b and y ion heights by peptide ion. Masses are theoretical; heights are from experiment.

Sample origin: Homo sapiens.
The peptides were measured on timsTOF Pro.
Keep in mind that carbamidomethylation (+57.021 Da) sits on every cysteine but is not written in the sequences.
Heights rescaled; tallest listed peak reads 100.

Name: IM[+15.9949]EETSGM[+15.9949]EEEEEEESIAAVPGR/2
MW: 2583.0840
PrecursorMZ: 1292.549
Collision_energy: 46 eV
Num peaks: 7
329.193 66 y3
428.262 90 y4
499.299 100 y5
519.212 76 b4
570.336 91 y6
620.260 65 b5
1685.604 69 b14

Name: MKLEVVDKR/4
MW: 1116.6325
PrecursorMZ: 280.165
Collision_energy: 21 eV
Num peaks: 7
209.624 51 y3++
259.158 81 y4++
303.214 70 y2
418.241 100 y3
517.309 55 y4
616.378 58 y5
745.420 46 y6

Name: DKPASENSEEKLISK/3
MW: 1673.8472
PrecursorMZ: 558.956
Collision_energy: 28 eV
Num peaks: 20
244.129 35 b2
341.182 25 b3
347.229 17 y3
423.750 20 y7++
460.313 21 y4
467.266 27 y8++
524.288 22 y9++
588.408 16 y5
588.809 28 y10++
628.294 19 b6
632.325 20 y11++
667.844 21 y12++
716.370 100 y13++
717.451 22 y6
742.337 21 b7
780.417 18 y14++
829.369 10 b8
846.493 14 y7
933.525 12 y8
1047.568 6 y9

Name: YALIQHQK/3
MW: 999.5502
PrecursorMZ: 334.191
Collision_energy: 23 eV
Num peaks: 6
275.171 14 y2
327.190 100 y5++
412.230 14 y3
540.289 94 y4
653.373 50 y5
766.457 39 y6

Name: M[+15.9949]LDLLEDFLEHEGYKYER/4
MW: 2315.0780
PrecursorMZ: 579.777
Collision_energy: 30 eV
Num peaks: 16
376.154 59 b3
467.225 100 y3
489.238 46 b4
541.257 54 y8++
595.320 27 y4
605.778 51 y9++
662.320 44 y10++
735.854 54 y11++
758.383 31 y5
793.368 53 y12++
815.405 47 y6
857.889 68 y13++
914.431 51 y14++
944.447 15 y7
1081.506 25 y8
1210.549 22 y9

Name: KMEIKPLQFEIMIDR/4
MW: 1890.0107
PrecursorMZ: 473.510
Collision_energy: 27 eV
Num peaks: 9
389.185 42 b3
403.230 65 y3
502.269 50 b4
534.270 56 y4
558.318 73 b9++
630.364 48 b5
631.334 100 y10++
647.354 22 y5
968.560 78 b8